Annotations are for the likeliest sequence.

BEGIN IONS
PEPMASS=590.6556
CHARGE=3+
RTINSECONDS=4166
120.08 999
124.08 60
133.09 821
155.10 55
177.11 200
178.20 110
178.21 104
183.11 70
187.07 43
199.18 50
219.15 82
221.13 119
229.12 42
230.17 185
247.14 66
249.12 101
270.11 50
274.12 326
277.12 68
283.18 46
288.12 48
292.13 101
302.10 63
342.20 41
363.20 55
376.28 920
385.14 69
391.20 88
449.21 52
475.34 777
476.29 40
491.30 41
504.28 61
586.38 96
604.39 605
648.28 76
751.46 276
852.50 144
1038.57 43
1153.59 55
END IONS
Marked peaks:
* 376.28 = y1+
* 475.34 = y2+
* 604.39 = y3+
* 751.46 = y4+
* 852.50 = y5+
* 1038.57 = y7+
* 1153.59 = y8+
* 292.13 = b3+
* 391.20 = b4+
* 504.28 = b5+
* 586.38 = y3-H2O+
* 274.12 = b3-H2O+
* 363.20 = a4+
* 476.29 = a5+
* 187.07 = internal GE
* 219.15 = internal FV-CO
* 221.13 = internal TF-CO
* 229.12 = internal LD
* 247.14 = internal FV
* 249.12 = internal TF
* 270.11 = internal GET-H2O
* 277.12 = internal FE
* 288.12 = internal GET
* 302.10 = internal DGE
* 342.20 = internal LLD
* 120.08 = F immonium
* 230.17 = tag ion
Assignment: GSFVLLDGETFEVK[TMT6plex]
Estimated confidence: 99%
Other possibilities: none found
PTMs: a TMT 6/10/11-plex tag on K14
Elemental formula: C79[13C]4H129N16[15N]O25
Calculated mass: 1768.9450 Da
Precursor mass error: -0.0 ppm
Share of listed intensity explained: 76%
Backbone bonds with an ion: 10 of 13
Precursor neutral mass: 1768.945 Da

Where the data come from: Source organism: Mus musculus. Recorded for this sample: run type: fraction series; material: liver; genotype: Hlcs floxed; time: 24 h fasted; tmt mix: eGFP-injected control and iCre-injected Hlcs liver knockout; fraction: 15. Proteins were subjected to digestion with trypsin. The fragmentation method was HCD, and the measurements were made on Orbitrap Fusion Lumos.